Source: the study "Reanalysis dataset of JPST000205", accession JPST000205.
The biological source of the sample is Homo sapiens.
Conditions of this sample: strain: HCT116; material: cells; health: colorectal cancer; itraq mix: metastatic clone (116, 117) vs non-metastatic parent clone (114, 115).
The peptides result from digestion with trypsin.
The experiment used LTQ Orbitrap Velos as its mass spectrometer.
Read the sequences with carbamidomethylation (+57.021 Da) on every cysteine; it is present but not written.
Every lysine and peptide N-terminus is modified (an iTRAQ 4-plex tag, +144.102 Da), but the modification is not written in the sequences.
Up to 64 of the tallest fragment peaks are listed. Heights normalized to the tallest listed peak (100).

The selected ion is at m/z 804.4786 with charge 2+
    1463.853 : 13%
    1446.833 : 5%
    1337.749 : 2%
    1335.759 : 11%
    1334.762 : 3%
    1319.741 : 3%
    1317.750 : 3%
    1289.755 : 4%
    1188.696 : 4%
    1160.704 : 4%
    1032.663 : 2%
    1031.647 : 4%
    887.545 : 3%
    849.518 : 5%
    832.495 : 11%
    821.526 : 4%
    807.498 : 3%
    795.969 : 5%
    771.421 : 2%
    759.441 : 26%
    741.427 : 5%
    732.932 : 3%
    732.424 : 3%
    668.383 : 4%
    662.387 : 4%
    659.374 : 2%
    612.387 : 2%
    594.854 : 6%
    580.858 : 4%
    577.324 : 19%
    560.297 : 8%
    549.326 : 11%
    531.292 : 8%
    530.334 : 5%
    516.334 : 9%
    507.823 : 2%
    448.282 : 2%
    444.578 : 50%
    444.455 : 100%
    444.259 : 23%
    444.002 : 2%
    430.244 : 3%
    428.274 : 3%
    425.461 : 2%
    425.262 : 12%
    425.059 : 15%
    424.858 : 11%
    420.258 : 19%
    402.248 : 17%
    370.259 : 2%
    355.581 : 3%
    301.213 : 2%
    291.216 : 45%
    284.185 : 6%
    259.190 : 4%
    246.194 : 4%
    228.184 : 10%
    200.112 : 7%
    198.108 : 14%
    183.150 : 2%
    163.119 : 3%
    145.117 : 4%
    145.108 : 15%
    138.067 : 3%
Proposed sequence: RFEKPLEEK
Probability correct: 0.99
Lower-ranked matches: none found
Modified residues: only the fixed ones
Molecular formula: C65[13C]9H122N17[15N]3O19
Precursor error: +1.1 ppm
Matched intensity: 40%
Taxon: Homo sapiens
Observed mass: 1606.943 Da
Stretches of unproven order: none
Assigned peaks: {"291.216": "y1", "301.213": "b1", "402.248": "y2-18", "420.258": "y2", "425.262": "b4^2", "448.282": "b2", "530.334": "b6^2", "531.292": "y3-18", "549.326": "a3", "560.297": "b3-17", "577.324": "b3", "594.854": "b7^2", "612.387": "int(EKPL)", "659.374": "b8^2", "662.387": "y4", "741.427": "y5-18", "759.441": "y5", "795.969": "parent-17^2", "821.526": "a4", "832.495": "b4-17", "849.518": "b4", "1031.647": "y6", "1160.704": "a7", "1188.696": "b7", "1289.755": "y8-18", "1317.750": "b8"}